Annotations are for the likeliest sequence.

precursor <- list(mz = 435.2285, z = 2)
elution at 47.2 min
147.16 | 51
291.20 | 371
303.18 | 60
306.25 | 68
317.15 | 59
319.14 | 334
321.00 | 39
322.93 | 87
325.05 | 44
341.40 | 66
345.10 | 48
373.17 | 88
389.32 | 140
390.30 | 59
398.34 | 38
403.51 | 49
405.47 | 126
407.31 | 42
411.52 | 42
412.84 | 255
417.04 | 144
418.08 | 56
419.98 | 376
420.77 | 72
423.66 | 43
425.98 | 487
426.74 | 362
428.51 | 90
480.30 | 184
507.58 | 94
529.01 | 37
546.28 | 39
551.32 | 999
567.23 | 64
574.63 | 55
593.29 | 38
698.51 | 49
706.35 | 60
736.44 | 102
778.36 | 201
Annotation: 147.16 -> y_1 +K | 317.15 -> y_3 +AV | 480.30 -> y_4 +Y | 551.32 -> y_5 +A | 698.51 -> y_6 +F | 319.14 -> b_2 +[Carbamidomethyl]-NF | 373.17 -> b_3-NH3 | 706.35 -> b_6-NH3 | 291.20 -> a_2 | 425.98 -> prec-H2O^2+
First choice: [Carbamidomethyl]-NFAYAVK
Estimated probability: 75%

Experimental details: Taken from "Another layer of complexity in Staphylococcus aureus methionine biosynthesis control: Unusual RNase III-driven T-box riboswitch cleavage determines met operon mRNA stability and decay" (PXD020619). This one is from Staphylococcus aureus subsp. aureus str. Newman. Experimental condition: strain: Newman; material: cells; medium: chemically defined medium without methionine; treatment: methionine addition after methionine deprivation; dose: 10 mM methionine; time: 240 min after methionine addition; method: Orbitrap Elite, label-free. Enzyme: trypsin. Fragmentation used: CID. The fragment scans are low resolution (about ±0.5 m/z).